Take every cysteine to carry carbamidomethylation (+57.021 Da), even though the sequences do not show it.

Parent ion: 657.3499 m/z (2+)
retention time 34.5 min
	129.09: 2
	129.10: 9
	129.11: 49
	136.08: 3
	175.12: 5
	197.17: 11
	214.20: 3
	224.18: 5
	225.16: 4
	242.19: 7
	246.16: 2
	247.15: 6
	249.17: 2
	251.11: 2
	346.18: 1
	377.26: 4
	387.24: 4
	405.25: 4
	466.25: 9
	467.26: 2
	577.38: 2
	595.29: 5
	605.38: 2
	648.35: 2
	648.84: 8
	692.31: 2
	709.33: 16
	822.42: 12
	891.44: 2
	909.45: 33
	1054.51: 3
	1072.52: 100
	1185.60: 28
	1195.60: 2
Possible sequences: {"KIYSLNEGYAR": "very high, 99%"}
Modifications: none; Chemical formula: C59H92N16O18; Calculated mass: 1312.6776 Da; Intensity explained: 72%; Source protein: Fructose-1,6-bisphosphatase 1 (FBP1, P09467); Observed mass: 1312.685 Da; Order not shown by the fragments: G8-R11
Explained peaks:
466.25,y4
595.29,y5
709.33,y6
822.42,y7
909.45,y8
1072.52,y9
1185.60,y10
242.19,b2
405.25,b3
605.38,b5
692.31,y6-NH3
891.44,y8-H2O
1054.51,y9-H2O
224.18,b2-H2O
225.16,b2-NH3
387.24,b3-H2O
377.26,a3
577.38,a5
648.35,prec-H2O^2
648.84,prec-NH3^2

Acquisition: Biological source: Homo sapiens. Which fragmentation method? HCD.